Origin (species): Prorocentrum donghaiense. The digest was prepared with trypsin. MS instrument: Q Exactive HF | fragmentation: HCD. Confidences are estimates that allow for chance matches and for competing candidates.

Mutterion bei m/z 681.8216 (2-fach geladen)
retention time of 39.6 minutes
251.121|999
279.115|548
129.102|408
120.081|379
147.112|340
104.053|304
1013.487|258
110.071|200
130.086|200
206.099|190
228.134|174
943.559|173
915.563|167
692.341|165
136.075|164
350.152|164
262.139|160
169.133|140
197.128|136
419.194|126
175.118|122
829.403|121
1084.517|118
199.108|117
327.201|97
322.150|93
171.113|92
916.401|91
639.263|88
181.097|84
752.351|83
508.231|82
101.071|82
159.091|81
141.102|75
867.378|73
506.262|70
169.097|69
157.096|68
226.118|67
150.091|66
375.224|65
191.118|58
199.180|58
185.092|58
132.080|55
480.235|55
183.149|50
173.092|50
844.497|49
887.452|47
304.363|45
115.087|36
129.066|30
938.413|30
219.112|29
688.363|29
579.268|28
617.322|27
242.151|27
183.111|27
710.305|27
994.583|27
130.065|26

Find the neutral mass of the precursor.
Result 1361.629 Da; calc: (m/z − 1.00728) × 2.

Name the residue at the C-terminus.
Residue: lysine (K).

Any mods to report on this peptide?
No modifications to list.

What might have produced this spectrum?
MFAPSHWMLDK (prob. 0.99)

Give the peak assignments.
251.12: a2, 279.12: b2, 129.10: y1-18, 120.08: F immonium, 147.11: y1, 104.05: M immonium, 1013.49: y8, 110.07: H immonium, 130.09: y1-17, 692.34: y5, 350.15: b3, 262.14: y2, 829.40: y6, 1084.52: y9, 322.15: internal PSH, 752.35: internal PSHWML, 508.23: internal PSHW, 159.09: W immonium, 141.10: internal AP-28, 506.26: y4, 169.10: internal AP, 157.10: internal PS-28, 375.22: y3, 191.12: internal FA-28, 185.09: internal PS, 219.11: internal FA

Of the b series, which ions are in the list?
b2 and b3.